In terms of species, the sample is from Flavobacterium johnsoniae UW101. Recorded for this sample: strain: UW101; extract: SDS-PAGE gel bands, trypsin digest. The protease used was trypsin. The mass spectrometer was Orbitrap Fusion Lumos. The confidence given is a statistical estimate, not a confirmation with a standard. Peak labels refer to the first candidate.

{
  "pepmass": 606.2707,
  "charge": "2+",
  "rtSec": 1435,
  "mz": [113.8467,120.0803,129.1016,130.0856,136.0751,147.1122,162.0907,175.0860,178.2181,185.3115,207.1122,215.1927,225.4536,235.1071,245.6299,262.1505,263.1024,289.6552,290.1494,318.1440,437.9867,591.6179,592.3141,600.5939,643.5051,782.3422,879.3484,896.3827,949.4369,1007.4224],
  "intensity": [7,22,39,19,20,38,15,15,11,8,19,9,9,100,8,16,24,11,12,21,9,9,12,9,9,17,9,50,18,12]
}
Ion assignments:
  235.1071 a2+
  129.1016 y1-H2O+
  147.1122 y1+
  263.1024 b2+
  120.0803 imm(F)
  130.0856 y1-NH3+
  949.4369 y8+
  592.3141 y5+
Candidate: DFDNQM(+15.99)QAVK (0.90)
Calculated mass: 1210.5288 Da; Precursor mass error: -1.6 ppm; Bonds covered: 3 of 9; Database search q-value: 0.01; From protein: non-specific protein-tyrosine kinase (wzc, A5FN22); Species: Flavobacterium johnsoniae; Precursor neutral mass: 1210.527 Da